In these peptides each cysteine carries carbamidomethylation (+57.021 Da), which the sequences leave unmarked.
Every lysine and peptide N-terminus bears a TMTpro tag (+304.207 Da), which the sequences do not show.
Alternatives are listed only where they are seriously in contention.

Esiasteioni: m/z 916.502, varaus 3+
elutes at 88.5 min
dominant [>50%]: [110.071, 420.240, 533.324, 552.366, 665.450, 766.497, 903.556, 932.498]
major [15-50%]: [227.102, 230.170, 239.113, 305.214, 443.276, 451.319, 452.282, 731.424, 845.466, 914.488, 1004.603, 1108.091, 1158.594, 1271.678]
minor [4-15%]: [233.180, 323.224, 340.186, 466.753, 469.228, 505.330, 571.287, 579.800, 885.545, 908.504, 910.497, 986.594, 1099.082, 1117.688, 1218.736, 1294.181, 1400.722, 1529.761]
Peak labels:
y1+	451.319
y2+	552.366
y3+	665.450
y4+	766.497
y5+	903.556
y5++	452.282
y6+	1004.603
y7+	1117.688
y8+	1218.736
y13++	908.504
y17++	1108.091
b1+	420.240
b2+	533.324
b4+	731.424
b5+	845.466
b6+	932.498
b8+	1158.594
b9+	1271.678
b10+	1400.722
b11+	1529.761
y5-H2O+	885.545
y5-H2O++	443.276
y6-H2O+	986.594
y17-H2O++	1099.082
b6-H2O+	914.488
a2+	505.330
p-H2O+++	910.497
int. PE	227.102
int. TH	239.113
int. PEL	340.186
int. PELE	469.228
imm. H	110.071
tag ion	305.214
Rank 1: DIPTNSPELEETLTHTITK (prob. 0.99)
Share of listed intensity explained: 93%
Bond coverage: 16 of 18
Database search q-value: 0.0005
Species: Homo sapiens
Residues whose order the peaks leave open: P3-T4, P7-E8

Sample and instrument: Species of origin: Homo sapiens. Proteins were proteolysed with trypsin. Fragmentation was carried out by HCD, with Orbitrap Exploris 480 as the instrument.